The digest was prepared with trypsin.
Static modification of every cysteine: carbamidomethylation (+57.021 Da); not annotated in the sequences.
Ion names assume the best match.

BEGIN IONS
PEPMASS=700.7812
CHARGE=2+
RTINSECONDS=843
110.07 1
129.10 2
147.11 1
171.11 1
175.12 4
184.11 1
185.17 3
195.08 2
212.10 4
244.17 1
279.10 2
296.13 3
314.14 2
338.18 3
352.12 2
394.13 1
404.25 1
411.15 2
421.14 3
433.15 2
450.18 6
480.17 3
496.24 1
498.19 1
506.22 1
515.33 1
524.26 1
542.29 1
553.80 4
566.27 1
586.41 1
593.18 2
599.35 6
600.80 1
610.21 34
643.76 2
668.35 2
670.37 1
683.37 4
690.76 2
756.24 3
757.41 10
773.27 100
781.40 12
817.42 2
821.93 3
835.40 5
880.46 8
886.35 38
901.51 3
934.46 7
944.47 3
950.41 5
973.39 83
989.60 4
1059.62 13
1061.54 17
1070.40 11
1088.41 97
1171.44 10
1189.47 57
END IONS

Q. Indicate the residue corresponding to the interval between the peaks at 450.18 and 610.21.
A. Spacing 160.03 -> cysteine (C) with carbamidomethylation, residue mass 160.03.

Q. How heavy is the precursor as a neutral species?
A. Applying (m/z − 1.00728) × 2 yields 1399.548 Da.

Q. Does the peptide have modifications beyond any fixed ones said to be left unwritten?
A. No reportable modification.

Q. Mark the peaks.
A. 175.12 -> y1; 450.18 -> y3; 610.21 -> y4; 773.27 -> y5; 886.35 -> y6; 973.39 -> y7; 1088.41 -> y8; 1189.47 -> y9; 643.76 -> y10^2; 212.10 -> b2; 433.15 -> y3-17; 593.18 -> y4-17; 756.24 -> y5-17; 1070.40 -> y8-18; 1171.44 -> y9-18; 195.08 -> b2-17; 296.13 -> b3-17; 411.15 -> b4-17; 498.19 -> b5-17; 184.11 -> a2; 314.14 -> internal PTD

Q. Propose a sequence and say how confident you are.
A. NPTDSLYCCDR 99%

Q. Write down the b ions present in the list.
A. b2.

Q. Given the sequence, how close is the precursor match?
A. The theoretical m/z is 700.7821, which gives an error of -1.3 ppm.

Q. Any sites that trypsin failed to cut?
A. Missed sites: 0.